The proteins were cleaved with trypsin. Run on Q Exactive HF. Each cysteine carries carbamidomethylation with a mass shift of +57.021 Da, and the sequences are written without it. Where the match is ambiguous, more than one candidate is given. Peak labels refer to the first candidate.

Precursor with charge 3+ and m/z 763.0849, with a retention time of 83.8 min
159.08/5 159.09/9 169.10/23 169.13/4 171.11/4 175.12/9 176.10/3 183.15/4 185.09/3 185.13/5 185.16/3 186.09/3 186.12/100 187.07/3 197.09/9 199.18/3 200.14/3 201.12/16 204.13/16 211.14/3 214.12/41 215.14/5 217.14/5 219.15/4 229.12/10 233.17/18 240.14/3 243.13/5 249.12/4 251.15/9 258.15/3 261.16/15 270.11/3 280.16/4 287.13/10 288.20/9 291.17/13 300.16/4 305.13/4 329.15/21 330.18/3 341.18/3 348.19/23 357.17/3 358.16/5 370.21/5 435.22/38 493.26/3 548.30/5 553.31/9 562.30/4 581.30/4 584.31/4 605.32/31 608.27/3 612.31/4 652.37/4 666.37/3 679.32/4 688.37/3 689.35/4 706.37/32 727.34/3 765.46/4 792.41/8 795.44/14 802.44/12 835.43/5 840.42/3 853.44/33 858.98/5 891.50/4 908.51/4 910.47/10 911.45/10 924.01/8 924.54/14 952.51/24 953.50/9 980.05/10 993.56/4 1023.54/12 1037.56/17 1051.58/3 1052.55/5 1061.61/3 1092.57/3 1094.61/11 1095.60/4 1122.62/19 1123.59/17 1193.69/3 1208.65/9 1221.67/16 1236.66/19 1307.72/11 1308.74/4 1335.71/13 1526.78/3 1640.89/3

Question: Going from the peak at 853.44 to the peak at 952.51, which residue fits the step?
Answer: A residue mass of 99.07, that of valine (V), matches the observed gap of 99.07.

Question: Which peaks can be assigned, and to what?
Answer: 186.12: a_2, 214.12: b_2, 435.22: y_5, 853.44: y_9, 706.37: y_8, 605.32: y_7, 952.51: y_10, 348.19: y_4, 329.15: b_3, 1236.66: b_11, 1037.56: y_20 2+, 201.12: LS internal, 204.13: y_2, 1335.71: b_12, 291.17: y_3, 802.44: y_16 2+, 980.05: y_19 2+, 229.12: DL internal, 553.31: PRDAL internal, 197.09: b_2-NH3, 548.30: y_6, 358.16: DLE internal, 215.14: LE-CO internal, 835.43: y_9-H2O, 858.98: y_17 2+, 185.13: AL internal, 243.13: LE internal, 1052.55: b_9, 159.08: TG internal, 183.15: IP-CO internal, 249.12: FT internal, 562.30: b_10 2+, 300.16: DAL internal, 171.11: GL internal, 689.35: y_8-NH3, 211.14: IP internal, 1051.58: y_11, 258.15: GLS internal, 688.37: y_8-H2O, 187.07: DA internal, 330.18: y_4-H2O, 240.14: GLS-H2O internal

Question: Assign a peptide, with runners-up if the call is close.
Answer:
#1 NVDLEIPRDALVVFTGLSGSGK, 0.99

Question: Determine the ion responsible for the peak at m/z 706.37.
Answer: m/z 706.37 = y_8; the last 8 residues (TGLSGSGK), charge 1+.

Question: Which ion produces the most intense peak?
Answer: m/z 186.12 = a_2; the first 2 residues (NV), charge 1+, minus CO.

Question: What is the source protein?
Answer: UvrABC system protein A (uvrA, A0A1I7N2N1, Hyphomicrobium facile), residues 32 to 53 (other genes whose proteins hold it: 1).